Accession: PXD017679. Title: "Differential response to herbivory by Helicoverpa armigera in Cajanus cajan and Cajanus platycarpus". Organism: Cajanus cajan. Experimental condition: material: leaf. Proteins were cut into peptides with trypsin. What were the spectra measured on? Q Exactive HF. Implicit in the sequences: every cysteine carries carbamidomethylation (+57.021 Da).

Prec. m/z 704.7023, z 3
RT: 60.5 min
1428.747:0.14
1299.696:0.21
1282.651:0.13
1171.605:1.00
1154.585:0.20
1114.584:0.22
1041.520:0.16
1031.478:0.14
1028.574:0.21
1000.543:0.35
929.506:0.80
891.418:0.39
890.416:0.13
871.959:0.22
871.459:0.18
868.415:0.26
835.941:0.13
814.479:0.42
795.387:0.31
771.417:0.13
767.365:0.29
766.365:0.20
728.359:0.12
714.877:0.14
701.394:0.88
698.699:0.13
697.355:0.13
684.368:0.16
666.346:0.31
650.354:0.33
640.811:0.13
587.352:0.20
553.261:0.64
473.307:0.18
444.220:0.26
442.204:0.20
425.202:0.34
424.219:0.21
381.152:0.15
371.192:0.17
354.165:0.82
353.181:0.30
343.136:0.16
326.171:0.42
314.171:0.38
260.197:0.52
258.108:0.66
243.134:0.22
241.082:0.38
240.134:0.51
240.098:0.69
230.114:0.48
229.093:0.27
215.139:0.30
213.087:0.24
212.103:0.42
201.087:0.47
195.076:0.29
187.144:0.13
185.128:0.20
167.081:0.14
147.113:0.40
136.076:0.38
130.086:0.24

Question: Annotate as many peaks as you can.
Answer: 130.086 (y1-NH3), 147.113 (y1), 185.128 (IA internal), 201.087 (AE internal), 215.139 (EI-CO internal), 229.093 (NN internal), 230.114 (a2), 240.098 (b2-H2O), 241.082 (b2-NH3), 243.134 (EI internal), 258.108 (b2), 260.197 (y2), 314.171 (EIA internal), 343.136 (NNN internal), 353.181 (b3-H2O), 354.165 (b3-NH3), 371.192 (b3), 424.219 (b4-H2O), 425.202 (b4-NH3), 442.204 (NNNV internal), 473.307 (y4), 553.261 (b5-H2O), 587.352 (y5), 640.811 (b12-H2O^2), 650.354 (y12^2), 666.346 (b6-H2O), 697.355 (b13-H2O^2), 698.699 (parent-H2O^3), 701.394 (y6), 714.877 (y13^2), 771.417 (y14^2), 795.387 (b7-H2O), 814.479 (y7), 835.941 (y15^2), 868.415 (b16-H2O^2), 871.459 (y16^2), 871.959 (y16^2 iso1), 929.506 (y8), 1000.543 (y9), 1114.584 (y10), 1154.585 (y11-NH3), 1171.605 (y11), 1299.696 (y12), 1428.747 (y13)

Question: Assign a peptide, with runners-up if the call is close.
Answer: QEIAEIEKGNADINNNVLK
Match confidence: 0.99

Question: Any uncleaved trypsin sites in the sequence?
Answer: 1, C-terminal to K8.

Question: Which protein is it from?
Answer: Glycine cleavage system P protein (KK1_004834, A0A151TYW0), residues 953 to 971.

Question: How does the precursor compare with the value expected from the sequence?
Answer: The error is -0.4 ppm, given a calculated m/z of 704.7026.